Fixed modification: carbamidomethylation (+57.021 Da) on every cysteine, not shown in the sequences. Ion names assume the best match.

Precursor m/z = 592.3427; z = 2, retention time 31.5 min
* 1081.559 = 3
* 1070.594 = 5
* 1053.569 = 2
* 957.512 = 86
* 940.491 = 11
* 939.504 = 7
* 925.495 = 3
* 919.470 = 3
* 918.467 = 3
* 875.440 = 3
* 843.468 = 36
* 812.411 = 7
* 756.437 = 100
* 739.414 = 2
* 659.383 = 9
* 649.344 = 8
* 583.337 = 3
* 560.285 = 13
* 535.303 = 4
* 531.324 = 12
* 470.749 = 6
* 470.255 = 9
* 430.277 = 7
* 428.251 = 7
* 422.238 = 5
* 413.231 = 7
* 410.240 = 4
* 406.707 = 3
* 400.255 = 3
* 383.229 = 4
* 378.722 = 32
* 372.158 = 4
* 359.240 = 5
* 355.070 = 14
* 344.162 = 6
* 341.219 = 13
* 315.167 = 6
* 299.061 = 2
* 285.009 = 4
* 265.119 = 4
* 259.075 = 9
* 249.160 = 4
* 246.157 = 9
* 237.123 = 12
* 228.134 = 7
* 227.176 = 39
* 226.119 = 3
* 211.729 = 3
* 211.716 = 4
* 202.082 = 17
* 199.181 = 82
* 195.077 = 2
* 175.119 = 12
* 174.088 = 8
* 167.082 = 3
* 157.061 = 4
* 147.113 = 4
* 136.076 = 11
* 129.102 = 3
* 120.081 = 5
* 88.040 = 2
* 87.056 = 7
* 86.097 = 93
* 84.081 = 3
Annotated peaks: 756.437: y7, 86.097: immonium L/I, 957.512: y9, 199.181: a2, 227.176: b2, 843.468: y8, 378.722: y7++, 202.082: int. NS, 341.219: b3, 531.324: y5, 175.119: y1, 940.491: y9-NH3, 659.383: y6, 246.157: y2, 470.255: y9-H2O++, 174.088: int. NS-CO, 87.056: immonium N, 430.277: y4, 228.134: int. LN, 413.231: y8-H2O++, 428.251: b4, 939.504: y9-H2O, 470.749: y9-NH3++, 315.167: int. LNS, 422.238: y8++, 359.240: y3, 1070.594: y10, 410.240: b4-H2O, 226.119: int. PQ, 583.337: parent-H2O++, 400.255: a4, 739.414: y7-NH3, 1053.569: y10-NH3
ID: LLNSPQTAIAR
Estimated probability: 0.99
PTMs: none; Chemical formula: C51H90N16O16; Calculated monoisotopic mass: 1182.6721 Da; Precursor error: -1.0 ppm; Intensity explained: 81%; Bond coverage: 10 of 10; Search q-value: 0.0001; Protein: Slr1571 protein (slr1571, P74604); Neutral mass: 1182.671 Da; Residues the ladder does not order: none

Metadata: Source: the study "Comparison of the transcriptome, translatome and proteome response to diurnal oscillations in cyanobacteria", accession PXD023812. Origin (species): Synechocystis sp. PCC 6803 substr. GT-I. Conditions of this sample: strain: PCC 6803 substrain GT-I; material: cells; medium: BG-11; setting: turbidostat photobioreactor, artificial day-night light regime, 7% CO2. The digesting enzyme was trypsin. For these measurements the instrument was Q Exactive HF and fragmentation was done by HCD.